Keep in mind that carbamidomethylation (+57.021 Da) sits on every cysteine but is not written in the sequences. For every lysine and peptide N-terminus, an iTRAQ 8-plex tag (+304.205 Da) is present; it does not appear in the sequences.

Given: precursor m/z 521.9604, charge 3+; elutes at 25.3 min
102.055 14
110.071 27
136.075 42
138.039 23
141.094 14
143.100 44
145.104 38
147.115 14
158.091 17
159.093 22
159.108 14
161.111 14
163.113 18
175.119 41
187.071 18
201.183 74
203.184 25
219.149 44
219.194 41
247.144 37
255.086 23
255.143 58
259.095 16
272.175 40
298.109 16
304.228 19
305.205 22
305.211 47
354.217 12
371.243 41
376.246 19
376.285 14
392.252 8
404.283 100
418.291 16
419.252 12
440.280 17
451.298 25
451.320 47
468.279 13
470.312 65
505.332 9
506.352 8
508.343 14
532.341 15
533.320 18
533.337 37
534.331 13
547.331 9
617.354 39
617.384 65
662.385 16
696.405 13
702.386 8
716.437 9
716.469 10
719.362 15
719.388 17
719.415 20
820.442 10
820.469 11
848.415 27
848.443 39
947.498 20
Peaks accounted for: 102.06 (Imm-E), 158.09 (y1-NH3+), 175.12 (y1+), 255.14 (y2-NH3+), 272.18 (y2+), 354.22 (y3-NH3+), 371.24 (y3+), 376.29 (a1+), 404.28 (b1+), 470.31 (y4+), 505.33 (a2+), 533.32 (b2+), 617.38 (y5+), 716.44 (y6+), 719.39 (b4+), 820.44 (a5+), 848.44 (b5+), 947.50 (b6+)
Likeliest peptide: VEEGEVFVVPR
Confidence: high
Molecular formula: C64[13C]7H114N17[15N]O21 | Calculated mass: 1562.8611 Da | Precursor error: -1.1 ppm | Matched intensity: 36% | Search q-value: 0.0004 | Precursor neutral mass: 1562.859 Da | Order not shown by the fragments: E3-G4

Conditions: Species of origin: Arachis hypogaea. Experimental condition: run type: fraction series; material: shell; extract: high-pH reversed-phase peptide fraction; itraq channels: mixed treatment conditions. Protease used: trypsin. What were the spectra measured on? TripleTOF 5600.